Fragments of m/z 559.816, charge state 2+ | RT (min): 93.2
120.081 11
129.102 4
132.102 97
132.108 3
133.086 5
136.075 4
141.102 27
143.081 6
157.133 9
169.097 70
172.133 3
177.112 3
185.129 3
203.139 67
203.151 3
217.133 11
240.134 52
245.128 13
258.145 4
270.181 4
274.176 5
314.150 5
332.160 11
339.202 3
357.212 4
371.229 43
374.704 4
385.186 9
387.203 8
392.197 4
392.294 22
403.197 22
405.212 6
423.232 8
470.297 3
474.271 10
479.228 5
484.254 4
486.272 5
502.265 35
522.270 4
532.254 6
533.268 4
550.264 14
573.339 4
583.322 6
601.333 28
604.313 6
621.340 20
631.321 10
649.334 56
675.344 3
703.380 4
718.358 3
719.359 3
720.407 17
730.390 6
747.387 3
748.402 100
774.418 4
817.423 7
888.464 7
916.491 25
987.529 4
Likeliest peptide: FPFSAVVPAAL (confidence 99%)
Modified residues: none
Theoretical neutral mass: 1117.6172 Da
Bonds covered: 9 of 10
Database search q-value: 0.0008
Organism: Homo sapiens
Neutral mass: 1117.617 Da
Fragment annotation: 748.402 -> b7, 132.102 -> y1, 169.097 -> internal PA, 203.139 -> y2, 649.334 -> b6, 240.134 -> internal PAA, 371.229 -> y4, 502.265 -> internal PFSAV, 601.333 -> internal PFSAVV, 141.102 -> internal PA-CO, 916.491 -> b9, 403.197 -> internal PFSA, 621.340 -> a6, 720.407 -> a7, 550.264 -> b5, 245.128 -> b2, 120.081 -> immonium F, 332.160 -> internal PFS, 217.133 -> a2, 631.321 -> b6-H2O, 532.254 -> b5-H2O, 143.081 -> internal AA, 405.212 -> internal FSAV, 730.390 -> b7-H2O, 314.150 -> internal PFS-H2O, 274.176 -> y3, 479.228 -> b4, 258.145 -> internal SAV, 987.529 -> b10, 270.181 -> internal AVV, 522.270 -> a5, 357.212 -> internal SAVV, 392.197 -> b3, 339.202 -> internal VPAA, 185.129 -> y2-H2O, 470.297 -> y5

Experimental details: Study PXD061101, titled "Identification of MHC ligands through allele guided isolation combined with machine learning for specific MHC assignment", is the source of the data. Species: Homo sapiens. Conditions of this sample: strain: LP-1; material: cell line MHC class I immunopeptides; extract: sequential acetonitrile elution (mix). The spectra come from peptides that were not subjected to protease digestion. Setup: Q Exactive, HCD.